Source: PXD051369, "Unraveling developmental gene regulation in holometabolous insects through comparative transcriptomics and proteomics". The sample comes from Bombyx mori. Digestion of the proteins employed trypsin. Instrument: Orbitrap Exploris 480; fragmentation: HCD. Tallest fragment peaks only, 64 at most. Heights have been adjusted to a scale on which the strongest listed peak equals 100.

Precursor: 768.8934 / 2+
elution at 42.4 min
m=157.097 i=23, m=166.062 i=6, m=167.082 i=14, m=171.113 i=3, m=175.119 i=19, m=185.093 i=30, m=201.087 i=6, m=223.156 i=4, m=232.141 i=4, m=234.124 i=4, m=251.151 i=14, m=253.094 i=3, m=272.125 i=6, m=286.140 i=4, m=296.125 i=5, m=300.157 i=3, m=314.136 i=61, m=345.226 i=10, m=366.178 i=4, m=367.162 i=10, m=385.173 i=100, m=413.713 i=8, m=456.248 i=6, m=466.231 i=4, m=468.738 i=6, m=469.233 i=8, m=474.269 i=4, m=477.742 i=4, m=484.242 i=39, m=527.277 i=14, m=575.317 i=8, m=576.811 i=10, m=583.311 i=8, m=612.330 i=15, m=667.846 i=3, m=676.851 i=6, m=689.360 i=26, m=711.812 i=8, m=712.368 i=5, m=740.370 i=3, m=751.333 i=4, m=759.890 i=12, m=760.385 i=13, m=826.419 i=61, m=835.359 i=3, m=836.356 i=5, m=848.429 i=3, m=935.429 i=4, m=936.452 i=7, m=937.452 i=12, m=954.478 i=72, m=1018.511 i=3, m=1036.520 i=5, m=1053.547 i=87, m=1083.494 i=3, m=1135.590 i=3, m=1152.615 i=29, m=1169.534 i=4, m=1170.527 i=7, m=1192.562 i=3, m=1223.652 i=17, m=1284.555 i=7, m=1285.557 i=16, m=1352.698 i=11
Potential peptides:
1) (+42.01)-AAEAVVQHNTEAVR	0.85
PTMs: acetylation on the N-terminus | Matched intensity: 88% | Bonds covered: 12 of 13 | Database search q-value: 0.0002 | Source protein: Putative cuticle protein (BmorCPH4, C0H6G0) | Residues: 57-70 | Organism: Bombyx mori | Residues whose order the peaks leave open: A12-V13
Fragment assignments:
175.119,y1
345.226,y3
474.269,y4
575.317,y5
689.360,y6
826.419,y7
413.713,y7++
954.478,y8
477.742,y8++
1053.547,y9
527.277,y9++
1152.615,y10
576.811,y10++
1223.652,y11
612.330,y11++
1352.698,y12
676.851,y12++
712.368,y13++
185.093,b2
314.136,b3
385.173,b4
484.242,b5
583.311,b6
848.429,b8
1192.562,b11
937.452,y8-NH3
468.738,y8-H2O++
469.233,y8-NH3++
1036.520,y9-NH3
1135.590,y10-NH3
667.846,y12-H2O++
167.082,b2-H2O
296.125,b3-H2O
367.162,b4-H2O
466.231,b5-H2O
157.097,a2
286.140,a3
456.248,a5
759.890,precursor-H2O++
760.385,precursor-NH3++
171.113,internal AV
201.087,internal AE
272.125,internal AEA
300.157,internal EAV